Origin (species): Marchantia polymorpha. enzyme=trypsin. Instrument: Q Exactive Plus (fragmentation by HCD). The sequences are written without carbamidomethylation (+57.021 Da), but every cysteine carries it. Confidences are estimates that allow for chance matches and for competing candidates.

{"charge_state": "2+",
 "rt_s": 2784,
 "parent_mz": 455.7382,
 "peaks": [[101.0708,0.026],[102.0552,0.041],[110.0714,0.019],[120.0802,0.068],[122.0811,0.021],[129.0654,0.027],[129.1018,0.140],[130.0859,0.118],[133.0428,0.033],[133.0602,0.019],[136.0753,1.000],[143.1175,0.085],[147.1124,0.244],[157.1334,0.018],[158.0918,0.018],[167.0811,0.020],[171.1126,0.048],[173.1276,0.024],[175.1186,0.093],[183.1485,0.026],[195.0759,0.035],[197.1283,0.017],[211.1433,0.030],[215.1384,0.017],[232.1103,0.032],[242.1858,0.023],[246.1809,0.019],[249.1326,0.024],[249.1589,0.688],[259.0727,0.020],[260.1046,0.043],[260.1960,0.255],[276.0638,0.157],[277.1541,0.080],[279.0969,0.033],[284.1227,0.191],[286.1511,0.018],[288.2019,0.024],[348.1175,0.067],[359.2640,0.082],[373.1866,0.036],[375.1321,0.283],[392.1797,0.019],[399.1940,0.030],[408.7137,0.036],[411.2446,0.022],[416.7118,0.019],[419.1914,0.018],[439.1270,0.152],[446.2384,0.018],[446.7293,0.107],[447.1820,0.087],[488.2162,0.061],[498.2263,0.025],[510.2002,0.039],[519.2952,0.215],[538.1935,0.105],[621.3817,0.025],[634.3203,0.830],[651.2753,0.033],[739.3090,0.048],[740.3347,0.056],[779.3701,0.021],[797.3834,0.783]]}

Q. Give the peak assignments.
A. {"y1": 147.1124, "y2": 260.1960, "y3": 359.2640, "y4": 519.2952, "y5": 634.3203, "y6": 797.3834, "y6 2+": 399.1940, "b2": 277.1541, "b3": 392.1797, "b5": 651.2753, "y1-H2O": 129.1018, "y1-NH3": 130.0859, "y2-H2O": 242.1858, "y6-H2O": 779.3701, "a2": 249.1589, "p-H2O 2+": 446.7293, "internal CV-CO": 232.1103, "internal CV": 260.1046, "internal DC": 276.0638, "internal YD": 279.0969, "internal CVI": 373.1866, "internal DCV": 375.1321, "internal YDC": 439.1270, "internal DCVI": 488.2162, "internal YDCV": 538.1935, "imm C(cam)": 133.0428, "imm Y": 136.0753}

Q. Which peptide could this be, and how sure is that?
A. LYDCVIK
Confidence in the match: 0.99

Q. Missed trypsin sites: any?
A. Zero.